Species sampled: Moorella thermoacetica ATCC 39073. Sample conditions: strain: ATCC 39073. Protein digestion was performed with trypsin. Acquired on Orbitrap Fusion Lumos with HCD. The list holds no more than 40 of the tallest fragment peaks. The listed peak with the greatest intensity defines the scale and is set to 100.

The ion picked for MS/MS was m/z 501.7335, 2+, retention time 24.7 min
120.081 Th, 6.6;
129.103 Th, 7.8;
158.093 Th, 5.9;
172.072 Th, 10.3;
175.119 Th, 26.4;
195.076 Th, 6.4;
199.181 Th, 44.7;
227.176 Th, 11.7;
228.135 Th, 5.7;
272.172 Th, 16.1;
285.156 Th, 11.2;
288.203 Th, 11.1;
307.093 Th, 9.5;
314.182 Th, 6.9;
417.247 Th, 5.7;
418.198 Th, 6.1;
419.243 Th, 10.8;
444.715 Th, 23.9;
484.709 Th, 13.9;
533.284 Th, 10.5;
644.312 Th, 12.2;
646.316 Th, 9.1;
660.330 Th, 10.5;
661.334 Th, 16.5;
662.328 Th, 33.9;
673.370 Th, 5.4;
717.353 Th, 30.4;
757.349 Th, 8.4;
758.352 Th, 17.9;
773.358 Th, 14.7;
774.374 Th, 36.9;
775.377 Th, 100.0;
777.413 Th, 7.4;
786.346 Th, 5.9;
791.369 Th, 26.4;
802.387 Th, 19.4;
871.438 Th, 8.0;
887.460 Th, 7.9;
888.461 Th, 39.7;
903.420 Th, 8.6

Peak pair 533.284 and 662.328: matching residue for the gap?
The gap comes to 129.044. The residue that fits is glutamate (E), residue mass 129.043.

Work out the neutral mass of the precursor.
M = (m/z − 1.00728) × 2 = 1001.452 Da.

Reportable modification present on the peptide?
No modifications to list.

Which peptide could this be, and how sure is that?
NPEENFPR 0.90

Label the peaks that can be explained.
120.081: immonium F, 158.093: y1-NH3, 175.119: y1, 195.076: b2-NH3, 272.172: y2, 419.243: y3, 444.715: y7^2, 533.284: y4, 644.312: y5-H2O, 662.328: y5, 773.358: y6-H2O, 791.369: y6
Apparently also in the isolation window: ILNNEEIR, 2+, precursor 500.78. Ions: 227.176: b2, 288.203: y2, 417.247: y3, 660.330: y5, 774.374: y6, 887.460: y7